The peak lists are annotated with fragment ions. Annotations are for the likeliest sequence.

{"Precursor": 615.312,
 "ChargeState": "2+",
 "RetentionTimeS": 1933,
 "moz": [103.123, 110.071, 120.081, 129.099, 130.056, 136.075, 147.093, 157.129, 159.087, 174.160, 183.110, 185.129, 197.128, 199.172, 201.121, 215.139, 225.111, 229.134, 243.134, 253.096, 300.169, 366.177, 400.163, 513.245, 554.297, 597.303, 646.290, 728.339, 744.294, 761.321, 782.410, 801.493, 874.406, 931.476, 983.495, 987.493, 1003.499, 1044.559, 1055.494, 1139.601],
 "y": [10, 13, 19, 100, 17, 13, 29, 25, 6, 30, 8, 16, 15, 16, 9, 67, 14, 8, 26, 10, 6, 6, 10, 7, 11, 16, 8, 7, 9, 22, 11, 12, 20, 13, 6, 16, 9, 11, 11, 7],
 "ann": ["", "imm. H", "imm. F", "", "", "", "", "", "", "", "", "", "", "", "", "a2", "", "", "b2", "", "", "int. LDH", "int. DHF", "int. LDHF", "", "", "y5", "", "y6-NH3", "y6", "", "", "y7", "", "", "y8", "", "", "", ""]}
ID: EILLDHFSQQ
Posterior probability: 90%
PTMs: none; Chemical formula: C55H84N14O18; Theoretical neutral mass: 1228.6088 Da; Bonds covered: 4 of 9; Order not fixed by the main ion series: E1-I2, H6-Q10

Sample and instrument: The digest was prepared with trypsin.